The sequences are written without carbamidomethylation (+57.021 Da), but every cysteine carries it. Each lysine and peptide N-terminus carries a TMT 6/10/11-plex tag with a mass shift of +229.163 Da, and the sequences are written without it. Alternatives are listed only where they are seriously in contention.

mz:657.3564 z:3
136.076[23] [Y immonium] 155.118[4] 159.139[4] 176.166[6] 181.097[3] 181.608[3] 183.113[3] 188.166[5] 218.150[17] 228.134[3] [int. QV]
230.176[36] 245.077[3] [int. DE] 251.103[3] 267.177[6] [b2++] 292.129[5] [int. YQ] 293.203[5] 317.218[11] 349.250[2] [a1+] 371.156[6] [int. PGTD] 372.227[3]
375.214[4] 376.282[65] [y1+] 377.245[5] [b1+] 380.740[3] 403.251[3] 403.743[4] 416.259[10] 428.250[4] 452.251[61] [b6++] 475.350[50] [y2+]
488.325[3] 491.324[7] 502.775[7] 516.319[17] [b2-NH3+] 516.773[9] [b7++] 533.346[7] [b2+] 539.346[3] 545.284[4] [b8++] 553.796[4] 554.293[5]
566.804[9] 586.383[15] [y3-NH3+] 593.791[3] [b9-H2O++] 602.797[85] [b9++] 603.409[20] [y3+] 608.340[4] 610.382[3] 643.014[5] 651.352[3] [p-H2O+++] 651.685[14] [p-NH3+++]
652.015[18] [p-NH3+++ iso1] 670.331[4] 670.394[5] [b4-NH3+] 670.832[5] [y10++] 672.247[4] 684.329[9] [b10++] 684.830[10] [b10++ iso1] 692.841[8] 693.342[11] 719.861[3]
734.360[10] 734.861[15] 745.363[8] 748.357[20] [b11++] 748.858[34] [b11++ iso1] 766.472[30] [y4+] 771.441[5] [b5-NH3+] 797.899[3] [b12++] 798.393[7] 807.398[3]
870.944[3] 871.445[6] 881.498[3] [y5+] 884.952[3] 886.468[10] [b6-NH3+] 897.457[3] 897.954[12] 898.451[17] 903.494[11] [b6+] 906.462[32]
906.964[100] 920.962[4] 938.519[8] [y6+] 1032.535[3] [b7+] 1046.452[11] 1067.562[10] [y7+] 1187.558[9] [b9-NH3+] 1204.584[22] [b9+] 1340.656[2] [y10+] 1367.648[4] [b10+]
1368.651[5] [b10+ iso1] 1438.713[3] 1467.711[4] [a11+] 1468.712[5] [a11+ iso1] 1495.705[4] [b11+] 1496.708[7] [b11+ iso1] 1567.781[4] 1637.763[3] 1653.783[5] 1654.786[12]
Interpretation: FRPGTDEGDYQVK
How sure: high, 99%
Modifications: only the fixed ones; Chemical formula: C82[13C]8H138N20[15N]2O27; Theoretical neutral mass: 1969.0311 Da; Mass error: +8.3 ppm; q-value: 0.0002; Protein match: Translation initiation factor IF-3 (infC, P0A709); Location: 98-110; Organism: Escherichia coli; Residues the ladder does not order: G4-D6

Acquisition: The sample under study is from Escherichia coli. Recorded for this sample: strain: DH5-alpha; material: cell lysate digest; medium: LB broth. Digestion enzyme: trypsin. Fragment spectra were generated by HCD and measured on Orbitrap Fusion.